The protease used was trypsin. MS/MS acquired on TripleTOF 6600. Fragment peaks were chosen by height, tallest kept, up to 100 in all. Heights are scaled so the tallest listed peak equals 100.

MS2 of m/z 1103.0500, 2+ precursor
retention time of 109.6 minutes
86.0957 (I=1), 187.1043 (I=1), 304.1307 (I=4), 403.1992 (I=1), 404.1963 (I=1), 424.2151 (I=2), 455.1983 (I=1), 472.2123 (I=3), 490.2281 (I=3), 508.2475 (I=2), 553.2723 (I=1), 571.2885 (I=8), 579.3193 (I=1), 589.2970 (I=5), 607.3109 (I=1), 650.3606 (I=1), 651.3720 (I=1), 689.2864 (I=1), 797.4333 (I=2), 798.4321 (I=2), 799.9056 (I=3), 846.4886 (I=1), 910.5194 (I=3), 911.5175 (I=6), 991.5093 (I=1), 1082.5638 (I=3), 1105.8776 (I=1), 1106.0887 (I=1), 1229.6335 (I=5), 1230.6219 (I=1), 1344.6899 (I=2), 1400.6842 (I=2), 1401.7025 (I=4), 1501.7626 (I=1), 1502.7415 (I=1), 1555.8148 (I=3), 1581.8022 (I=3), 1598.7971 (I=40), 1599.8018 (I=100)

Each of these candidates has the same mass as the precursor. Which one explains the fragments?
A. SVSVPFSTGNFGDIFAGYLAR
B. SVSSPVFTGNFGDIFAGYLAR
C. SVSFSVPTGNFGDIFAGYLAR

The answer is C.

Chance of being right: 99%
Ion assignments: [(86.0957, "imm L/I"), (187.1043, "b2"), (403.1992, "b4-H2O"), (490.2281, "b5-H2O"), (508.2475, "b5"), (579.3193, "y5"), (589.2970, "b6-H2O"), (607.3109, "b6"), (650.3606, "y6"), (797.4333, "y7"), (799.9056, "y15²⁺"), (910.5194, "y8"), (1082.5638, "y10"), (1229.6335, "y11"), (1400.6842, "y13"), (1501.7626, "y14"), (1598.7971, "y15")]